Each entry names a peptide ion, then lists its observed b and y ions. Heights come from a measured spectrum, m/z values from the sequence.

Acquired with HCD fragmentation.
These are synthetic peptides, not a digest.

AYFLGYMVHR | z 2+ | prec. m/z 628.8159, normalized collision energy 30
175.119;9% <y1>
235.108;42% <b2>
312.178;8% <y2>
381.689;4% <y6++>
382.176;29% <b3>
411.246;7% <y3>
438.231;7% <y7++>
511.766;15% <y8++>
542.287;14% <y4>
552.282;2% <b5>
593.297;5% <y9++>
705.350;16% <y5>
762.372;100% <y6>
875.456;46% <y7>
1022.524;35% <y8>

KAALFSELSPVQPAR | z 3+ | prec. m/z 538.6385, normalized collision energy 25
172.108;2% <y3++>
175.119;3% <y1>
334.198;100% <y6++>
343.209;28% <y3>
374.205;3% <b7++>
377.714;25% <y7++>
384.261;4% <b4>
430.747;3% <b8++>
471.267;36% <y4>
474.263;18% <b9++>
522.790;6% <b10++>
531.329;8% <b5>
570.336;14% <y5>
572.324;1% <b11++>
618.361;4% <b6>
667.389;97% <y6>
743.407;2% <y14++>
747.404;43% <b7>
754.421;26% <y7>
860.488;26% <b8>
867.505;3% <y8>
947.520;27% <b9>
1143.641;2% <b11>

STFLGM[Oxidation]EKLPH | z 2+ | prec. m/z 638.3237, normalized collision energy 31
156.077;100% <y1>
189.087;14% <b2>
253.130;63% <y2>
336.155;23% <b3>
366.214;9% <y3>
414.208;11% <y7++>
470.750;12% <y8++>
494.309;5% <y4>
544.284;23% <y9++>
594.808;5% <y10++>
623.351;14% <y5>
770.387;7% <y6>
827.408;42% <y7>
940.492;17% <y8>
1023.518;21% <b9>
1087.560;6% <y9>
1120.571;7% <b10>

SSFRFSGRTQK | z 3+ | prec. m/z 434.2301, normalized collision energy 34
147.113;41% <y1>
175.071;15% <b2>
239.624;2% <b4++>
275.171;23% <y2>
295.174;2% <y5++>
322.140;1% <b3>
412.225;3% <y7++>
463.236;10% <b8++>
478.241;5% <b4>
490.275;26% <y8++>
513.759;9% <b9++>
563.809;99% <y9++>
577.789;25% <b10++>
589.342;8% <y5>
607.325;100% <y10++>
625.309;3% <b5>
676.374;11% <y6>
823.442;10% <y7>

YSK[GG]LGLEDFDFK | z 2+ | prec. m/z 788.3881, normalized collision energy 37
147.113;28% <y1>
251.103;6% <b2>
294.181;86% <y2>
409.208;34% <y3>
453.240;5% <b7++>
457.219;3% <y7++>
493.241;26% <b3>
556.277;44% <y4>
606.325;9% <b4>
663.346;4% <b5>
671.304;28% <y5>
800.346;24% <y6>
913.430;15% <y7>
970.452;100% <y8>
1083.536;52% <y9>
1325.674;4% <y10>
1412.706;2% <y11>

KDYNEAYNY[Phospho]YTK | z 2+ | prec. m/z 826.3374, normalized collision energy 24
147.113;34% <y1>
244.129;29% <b2>
248.160;44% <y2>
407.193;23% <b3>
411.224;33% <y3>
521.235;13% <b4>
621.229;31% <b9++>
650.278;34% <b5>
654.253;17% <y4>
704.776;6% <y10++>
721.315;40% <b6>
753.285;21% <b11++>
768.296;45% <y5>
884.378;32% <b7>
931.360;71% <y6>
998.421;14% <b8>
1002.397;100% <y7>
1131.439;33% <y8>
1241.451;27% <b9>
1245.482;34% <y9>
1404.514;36% <b10>
1408.546;56% <y10>
1505.562;31% <b11>
1523.573;68% <y11>

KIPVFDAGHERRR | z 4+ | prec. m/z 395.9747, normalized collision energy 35
175.119;72% <y1>
242.186;13% <b2>
244.164;8% <y3++>
251.812;3% <y5+++>
270.820;3% <y6+++>
294.499;21% <y7+++>
308.686;3% <y4++>
331.220;3% <y2>
332.841;4% <y8+++>
339.239;12% <b3>
377.215;5% <y5++>
381.864;4% <y9+++>
405.726;22% <y6++>
438.307;21% <b4>
441.244;100% <y7++>
447.237;10% <y11+++>
487.321;6% <y3>
498.758;72% <y8++>
572.292;94% <y9++>
621.826;40% <y10++>
670.353;3% <y11++>
700.403;3% <b6>

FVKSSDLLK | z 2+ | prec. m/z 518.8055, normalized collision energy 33
147.113;49% <y1>
247.144;13% <b2>
260.197;16% <y2>
373.281;11% <y3>
395.737;26% <y7++>
445.271;11% <y8++>
462.271;4% <b4>
488.308;4% <y4>
549.303;2% <b5>
575.340;10% <y5>
662.372;68% <y6>
664.330;12% <b6>
777.414;12% <b7>
790.467;100% <y7>
889.535;10% <y8>
890.498;6% <b8>

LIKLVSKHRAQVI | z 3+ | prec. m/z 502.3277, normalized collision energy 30
132.102;15% <y1>
227.175;10% <b2>
231.170;4% <y2>
362.217;8% <y6++>
468.354;5% <b4>
469.780;5% <y8++>
519.314;11% <y9++>
567.423;3% <b5>
573.877;2% <b10++>
575.856;24% <y10++>
586.367;5% <y5>
637.906;14% <b11++>
639.904;100% <y11++>
687.441;11% <b12++>
696.446;22% <y12++>
723.426;12% <y6>
851.521;2% <y7>
938.553;5% <y8>
1037.621;4% <y9>
1150.705;1% <y10>

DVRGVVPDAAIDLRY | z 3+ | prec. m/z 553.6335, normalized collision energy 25
182.081;7% <y1>
215.103;1% <b2>
313.685;3% <b6++>
338.182;3% <y2>
340.192;23% <y5++>
362.211;6% <b7++>
375.711;6% <y6++>
411.229;4% <y7++>
419.725;13% <b8++>
451.266;30% <y3>
455.243;64% <b9++>
490.762;43% <b10++>
517.269;84% <y9++>
527.294;15% <b5>
547.304;4% <b11++>
566.293;91% <y4>
566.803;3% <y10++>
626.362;100% <b6>
679.377;67% <y5>
739.410;11% <b14++>
750.414;28% <y6>
821.452;12% <y7>
838.442;25% <b8>
909.479;21% <b9>
936.479;10% <y8>
980.516;34% <b10>
1033.531;8% <y9>

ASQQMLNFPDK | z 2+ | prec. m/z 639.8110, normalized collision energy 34
147.113;39% <y1>
159.076;8% <b2>
262.140;11% <y2>
287.135;5% <b3>
359.193;100% <y3>
415.194;6% <b4>
506.261;38% <y4>
620.304;27% <y5>
733.388;42% <y6>
864.428;42% <y7>
992.487;27% <y8>